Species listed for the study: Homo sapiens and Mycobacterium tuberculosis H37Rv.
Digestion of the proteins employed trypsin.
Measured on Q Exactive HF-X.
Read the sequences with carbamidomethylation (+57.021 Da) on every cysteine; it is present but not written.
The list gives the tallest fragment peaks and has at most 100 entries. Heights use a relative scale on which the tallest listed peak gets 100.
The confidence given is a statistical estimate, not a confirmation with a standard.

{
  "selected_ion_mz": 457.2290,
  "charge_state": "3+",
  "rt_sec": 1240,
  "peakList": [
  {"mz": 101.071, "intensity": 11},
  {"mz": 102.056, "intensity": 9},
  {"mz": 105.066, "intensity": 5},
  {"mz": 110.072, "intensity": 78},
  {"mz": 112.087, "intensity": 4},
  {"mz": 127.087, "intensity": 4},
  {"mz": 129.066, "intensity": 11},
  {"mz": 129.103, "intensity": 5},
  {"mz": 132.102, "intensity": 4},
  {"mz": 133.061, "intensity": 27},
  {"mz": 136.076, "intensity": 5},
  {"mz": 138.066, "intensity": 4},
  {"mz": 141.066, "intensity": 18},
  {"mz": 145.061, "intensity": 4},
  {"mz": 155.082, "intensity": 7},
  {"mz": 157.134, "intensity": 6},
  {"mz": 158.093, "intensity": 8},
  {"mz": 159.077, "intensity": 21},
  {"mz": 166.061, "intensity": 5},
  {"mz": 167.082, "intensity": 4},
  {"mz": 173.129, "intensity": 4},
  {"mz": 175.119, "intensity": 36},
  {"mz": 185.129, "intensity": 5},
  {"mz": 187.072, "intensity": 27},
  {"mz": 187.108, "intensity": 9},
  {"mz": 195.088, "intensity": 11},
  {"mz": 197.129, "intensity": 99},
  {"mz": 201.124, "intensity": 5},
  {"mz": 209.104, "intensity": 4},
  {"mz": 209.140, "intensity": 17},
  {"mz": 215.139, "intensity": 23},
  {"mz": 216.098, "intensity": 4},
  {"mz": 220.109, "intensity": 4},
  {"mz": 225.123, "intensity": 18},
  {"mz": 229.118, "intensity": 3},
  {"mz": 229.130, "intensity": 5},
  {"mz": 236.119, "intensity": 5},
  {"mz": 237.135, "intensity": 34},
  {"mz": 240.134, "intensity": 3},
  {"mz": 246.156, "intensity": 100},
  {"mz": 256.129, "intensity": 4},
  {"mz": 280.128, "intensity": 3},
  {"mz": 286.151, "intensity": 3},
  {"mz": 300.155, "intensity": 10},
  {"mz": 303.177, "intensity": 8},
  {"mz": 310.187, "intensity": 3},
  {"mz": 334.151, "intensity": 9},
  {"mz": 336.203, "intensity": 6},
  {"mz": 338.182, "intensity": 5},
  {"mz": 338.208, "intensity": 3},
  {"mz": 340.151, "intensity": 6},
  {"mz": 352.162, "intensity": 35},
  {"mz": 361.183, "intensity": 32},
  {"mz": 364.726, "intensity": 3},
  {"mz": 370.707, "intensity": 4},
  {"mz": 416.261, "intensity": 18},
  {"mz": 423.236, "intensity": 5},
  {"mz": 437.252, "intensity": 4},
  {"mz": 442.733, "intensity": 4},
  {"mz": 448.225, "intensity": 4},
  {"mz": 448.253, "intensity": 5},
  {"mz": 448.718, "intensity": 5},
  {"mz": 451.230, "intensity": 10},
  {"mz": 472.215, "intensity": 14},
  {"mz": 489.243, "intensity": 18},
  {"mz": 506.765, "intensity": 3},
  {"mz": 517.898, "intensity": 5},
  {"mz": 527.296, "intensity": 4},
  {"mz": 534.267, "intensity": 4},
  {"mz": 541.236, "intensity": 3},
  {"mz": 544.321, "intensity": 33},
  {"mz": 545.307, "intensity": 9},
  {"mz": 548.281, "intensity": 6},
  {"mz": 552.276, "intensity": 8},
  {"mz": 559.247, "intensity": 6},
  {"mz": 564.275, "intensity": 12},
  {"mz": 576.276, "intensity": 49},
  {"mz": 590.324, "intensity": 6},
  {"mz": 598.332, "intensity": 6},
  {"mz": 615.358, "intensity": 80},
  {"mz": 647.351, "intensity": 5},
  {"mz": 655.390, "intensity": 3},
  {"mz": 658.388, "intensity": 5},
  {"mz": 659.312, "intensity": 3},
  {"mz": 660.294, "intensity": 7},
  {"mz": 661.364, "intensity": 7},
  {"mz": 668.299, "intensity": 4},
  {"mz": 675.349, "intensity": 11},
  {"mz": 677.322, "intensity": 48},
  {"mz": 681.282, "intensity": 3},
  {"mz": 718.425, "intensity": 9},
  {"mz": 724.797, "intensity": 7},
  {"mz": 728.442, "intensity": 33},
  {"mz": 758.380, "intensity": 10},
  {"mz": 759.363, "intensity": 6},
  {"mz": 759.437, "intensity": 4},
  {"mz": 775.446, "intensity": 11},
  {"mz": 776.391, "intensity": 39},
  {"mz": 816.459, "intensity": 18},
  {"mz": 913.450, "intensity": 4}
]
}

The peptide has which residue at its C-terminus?
R, that is, arginine.

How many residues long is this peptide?
Residues: 12.

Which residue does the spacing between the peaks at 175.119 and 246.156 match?
The gap amounts to 71.037; the matching residue is alanine (A) at residue mass 71.037.

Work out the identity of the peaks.
101.071 -> immonium Q | 102.056 -> a1 | 110.072 -> immonium H | 112.087 -> immonium R-NH3 | 158.093 -> y1-NH3 | 159.077 -> int(DA-CO) | 173.129 -> int(VT-CO) | 175.119 -> y1 | 187.072 -> int(DA) | 201.124 -> int(VT) | 209.140 -> int(VH-CO) | 215.139 -> a2 | 216.098 -> int(SQ) | 225.123 -> b2-H2O | 229.118 -> int(LD) | 229.130 -> y2-NH3 | 236.119 -> y4-H2O++ | 237.135 -> int(VH) | 246.156 -> y2 | 280.128 -> y5-NH3++ | 336.203 -> int(VHV) | 338.182 -> int(HVT) | 340.151 -> b3-H2O | 352.162 -> int(DVH) | 361.183 -> y3 | 437.252 -> int(VHVT) | 448.225 -> y8-H2O++ | 448.718 -> y8-NH3++ | 451.230 -> precursor-H2O+++ | 472.215 -> y4-NH3 | 489.243 -> y4 | 506.765 -> y9++ | 559.247 -> y5-NH3 | 564.275 -> y10++ | 576.276 -> y5 | 659.312 -> y6-H2O | 660.294 -> y6-NH3 | 675.349 -> b6-H2O | 677.322 -> y6 | 758.380 -> y7-H2O | 759.363 -> y7-NH3 | 776.391 -> y7 | 913.450 -> y8

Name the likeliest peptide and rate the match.
ELDVHVTSQDAR (99%)

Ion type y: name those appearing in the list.
y1, y2, y3, y4, y5, y6, y7, y8, y9 and y10.

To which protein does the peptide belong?
Ribose-phosphate pyrophosphokinase (prs, P9WKE3, Mycobacterium tuberculosis), residues 30 to 41.

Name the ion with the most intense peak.
Identity of m/z 246.156: y2 - the last 2 residues (AR), charge 1+.

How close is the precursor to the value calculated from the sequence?
A theoretical m/z of 457.2284 puts the error at +1.3 ppm.